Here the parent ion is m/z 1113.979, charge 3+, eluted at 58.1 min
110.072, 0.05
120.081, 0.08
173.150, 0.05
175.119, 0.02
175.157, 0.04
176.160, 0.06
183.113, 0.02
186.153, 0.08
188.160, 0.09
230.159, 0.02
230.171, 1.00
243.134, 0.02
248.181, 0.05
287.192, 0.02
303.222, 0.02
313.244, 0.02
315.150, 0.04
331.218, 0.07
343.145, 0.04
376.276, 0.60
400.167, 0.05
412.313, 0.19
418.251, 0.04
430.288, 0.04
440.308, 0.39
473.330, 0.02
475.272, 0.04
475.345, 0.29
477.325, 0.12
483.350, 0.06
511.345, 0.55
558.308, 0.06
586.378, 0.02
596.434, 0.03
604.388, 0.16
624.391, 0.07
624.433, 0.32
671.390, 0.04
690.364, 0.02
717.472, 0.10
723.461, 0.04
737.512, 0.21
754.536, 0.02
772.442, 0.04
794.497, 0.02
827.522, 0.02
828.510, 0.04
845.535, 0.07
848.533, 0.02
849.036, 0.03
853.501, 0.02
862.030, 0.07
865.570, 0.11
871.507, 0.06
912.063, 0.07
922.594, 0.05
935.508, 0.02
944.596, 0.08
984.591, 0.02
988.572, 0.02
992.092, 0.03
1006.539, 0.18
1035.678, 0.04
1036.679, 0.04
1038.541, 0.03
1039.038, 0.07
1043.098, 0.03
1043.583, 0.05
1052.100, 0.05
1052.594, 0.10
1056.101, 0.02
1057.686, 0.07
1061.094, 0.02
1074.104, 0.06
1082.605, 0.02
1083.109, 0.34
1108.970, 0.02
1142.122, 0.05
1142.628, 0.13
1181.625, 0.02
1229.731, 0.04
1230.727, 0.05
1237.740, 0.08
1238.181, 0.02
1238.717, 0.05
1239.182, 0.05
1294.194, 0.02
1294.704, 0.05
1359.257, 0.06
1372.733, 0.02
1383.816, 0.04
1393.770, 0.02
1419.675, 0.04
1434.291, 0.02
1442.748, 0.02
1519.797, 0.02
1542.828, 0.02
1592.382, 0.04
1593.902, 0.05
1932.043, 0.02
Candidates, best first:
#1 [+229.1629]-PIAILQGLSDQK[+229.1629]VC[+57.0215]EGDIVQLEVK[+229.1629]	high, 99%
Modifications: a TMT 6/10/11-plex tag on the N-terminus, a TMT 6/10/11-plex tag on K12, carbamidomethylation on C14 and a TMT 6/10/11-plex tag on K24 | Theoretical neutral mass: 3338.9092 Da | Bonds covered: 17 of 23 | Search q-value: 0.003 | Taxon: Mus musculus | Order not shown by the fragments: P1-I2, S9-D10, Q11-K12, V13-E15, G16-D17
Peak annotations: cleaved tag 230.17, y1 376.28, b3 511.35, b2 440.31, b4 624.43, y2 475.35, b5 737.51, a2 412.31, y3 604.39, b17++ isotope 1142.63, b6 865.57, y4 717.47, y14++ isotope 1052.59, b10 1237.74, y6 944.60, y7 1057.69, b12++ 862.03, y5 845.54, a3 483.35, b7 922.59, b17++ 1142.12, y14-NH3++ 1043.58, y9 isotope 1230.73, y14++ 1052.10, y5-NH3 828.51, y9 1229.73, b8 isotope 1036.68, b8 1035.68, a4 596.43, y14-H2O++ 1043.10, y18++ 1238.18, b15++ 1056.10, internal LE 243.13, y5-H2O 827.52, y3-H2O 586.38

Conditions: Organism: Mus musculus. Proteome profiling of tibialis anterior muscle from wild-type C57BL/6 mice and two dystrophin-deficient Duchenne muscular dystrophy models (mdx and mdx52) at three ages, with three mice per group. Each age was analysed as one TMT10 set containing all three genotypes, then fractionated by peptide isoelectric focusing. Muscle cryosections lysed in SDS, filter-aided digestion with trypsin, TMT10plex labelling, IPG-IEF pH 3.7-4.9 peptide fractionation; nanoLC C18 with DMSO/formic acid gradient, Q Exactive data-dependent top-5 HCD. Conditions of this sample: strain: C57BL/6 background; material: tibialis anterior muscle; health: mixed: healthy and Duchenne muscular dystrophy models; multiplexed genotypes: wild type, mdx, mdx52 (3 mice each); fraction: IEF fraction 40. Enzyme: trypsin. Run on Q Exactive, fragmented with HCD.